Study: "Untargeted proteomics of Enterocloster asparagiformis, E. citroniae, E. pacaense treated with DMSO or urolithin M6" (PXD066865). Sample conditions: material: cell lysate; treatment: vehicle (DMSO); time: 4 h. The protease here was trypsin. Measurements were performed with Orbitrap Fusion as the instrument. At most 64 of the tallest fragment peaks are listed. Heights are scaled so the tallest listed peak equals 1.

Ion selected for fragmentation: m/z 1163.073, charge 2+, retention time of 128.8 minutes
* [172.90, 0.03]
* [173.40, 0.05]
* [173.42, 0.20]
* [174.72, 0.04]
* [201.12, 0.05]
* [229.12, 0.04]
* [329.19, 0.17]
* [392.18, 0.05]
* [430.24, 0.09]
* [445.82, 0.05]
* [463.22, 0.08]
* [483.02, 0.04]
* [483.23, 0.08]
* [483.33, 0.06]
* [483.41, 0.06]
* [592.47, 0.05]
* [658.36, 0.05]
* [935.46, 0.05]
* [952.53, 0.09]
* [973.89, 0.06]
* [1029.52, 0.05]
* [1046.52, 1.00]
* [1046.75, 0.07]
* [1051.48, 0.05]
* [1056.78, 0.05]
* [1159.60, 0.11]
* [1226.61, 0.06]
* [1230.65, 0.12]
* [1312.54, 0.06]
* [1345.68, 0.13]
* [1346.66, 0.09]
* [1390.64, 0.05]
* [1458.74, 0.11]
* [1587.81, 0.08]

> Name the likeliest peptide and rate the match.
VEYAFQELDALPAGYEVTPGR
Confidence in the match: 99%

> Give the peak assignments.
- a2, 201.12
- b2, 229.12
- y3, 329.19
- b3, 392.18
- y4, 430.24
- b4, 463.22
- y6, 658.36
- y10, 1046.52
- y11, 1159.60
- y12, 1230.65
- y13, 1345.68
- y14, 1458.74
- y15, 1587.81

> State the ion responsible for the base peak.
The ion observed at m/z 1046.52 is y10. It represents the last 10 residues (PAGYEVTPGR), charge 1+.

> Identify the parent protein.
Nucleotidyl transferase domain-containing protein (CLOSTASPAR_00169, C0CT71, [Clostridium] asparagiforme), residues 76 to 96.

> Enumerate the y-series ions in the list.
y3, y4, y6, y10, y11, y12, y13, y14 and y15.